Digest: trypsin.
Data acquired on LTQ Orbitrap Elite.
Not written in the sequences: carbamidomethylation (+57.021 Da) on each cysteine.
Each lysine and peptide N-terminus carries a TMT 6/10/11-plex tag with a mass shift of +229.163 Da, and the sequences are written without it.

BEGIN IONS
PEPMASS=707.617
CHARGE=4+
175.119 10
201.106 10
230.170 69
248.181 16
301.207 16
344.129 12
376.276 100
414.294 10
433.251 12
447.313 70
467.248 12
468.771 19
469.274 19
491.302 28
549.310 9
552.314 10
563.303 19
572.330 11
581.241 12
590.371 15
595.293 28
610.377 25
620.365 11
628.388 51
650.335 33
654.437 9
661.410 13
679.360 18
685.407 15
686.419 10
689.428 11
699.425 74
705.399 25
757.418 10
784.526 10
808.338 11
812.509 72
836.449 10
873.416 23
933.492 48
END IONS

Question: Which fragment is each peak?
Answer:
* 376.276 = y1
* 491.302 = y2
* 590.371 = y3
* 705.399 = y4
* 933.492 = y6
* 467.248 = y6++
* 301.207 = b1
* 414.294 = b2
* 628.388 = b4
* 699.425 = b5
* 812.509 = b6
* 610.377 = b4-H2O
* 344.129 = internal-PMD
* 581.241 = internal-PPPCE
* 230.170 = tag ion

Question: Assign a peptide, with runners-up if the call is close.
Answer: {"AIVDALPPPCESACALPMDVDK": 0.99}

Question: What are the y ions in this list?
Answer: y1, y2, y3, y4 and y6.

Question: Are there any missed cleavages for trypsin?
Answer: None present.